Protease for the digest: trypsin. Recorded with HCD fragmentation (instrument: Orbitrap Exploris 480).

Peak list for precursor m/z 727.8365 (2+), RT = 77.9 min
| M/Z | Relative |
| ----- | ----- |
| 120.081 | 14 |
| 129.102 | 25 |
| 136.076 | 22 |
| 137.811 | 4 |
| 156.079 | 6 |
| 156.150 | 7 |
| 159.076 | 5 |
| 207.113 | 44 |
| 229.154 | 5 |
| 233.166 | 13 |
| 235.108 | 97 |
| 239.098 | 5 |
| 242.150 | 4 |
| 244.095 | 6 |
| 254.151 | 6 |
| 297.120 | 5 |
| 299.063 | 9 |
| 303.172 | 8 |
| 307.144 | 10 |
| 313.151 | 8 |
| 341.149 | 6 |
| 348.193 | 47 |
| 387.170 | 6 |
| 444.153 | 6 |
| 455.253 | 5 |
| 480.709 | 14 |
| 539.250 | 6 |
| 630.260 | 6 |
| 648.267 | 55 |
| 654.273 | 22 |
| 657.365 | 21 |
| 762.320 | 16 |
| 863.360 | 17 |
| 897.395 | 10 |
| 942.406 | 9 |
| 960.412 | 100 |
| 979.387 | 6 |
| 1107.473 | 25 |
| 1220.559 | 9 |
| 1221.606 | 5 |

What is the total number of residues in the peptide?
It has 12 residues.

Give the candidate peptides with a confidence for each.
1. AYLFPTNPEDC(+57.02)K (almost certain)

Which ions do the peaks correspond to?
960.412 (y8+); 235.108 (b2+); 648.267 (y5+); 348.193 (b3+); 207.113 (a2+); 1107.473 (y9+); 129.102 (y1-H2O+); 654.273 (internal PTNPED); 136.076 (imm(Y)); 863.360 (y7+); 762.320 (y6+); 120.081 (imm(F)); 480.709 (y8++); 307.144 (y2+); 942.406 (y8-H2O+); 1220.559 (y10+); 313.151 (internal PTN); 539.250 (internal PTNPE); 630.260 (y5-H2O+)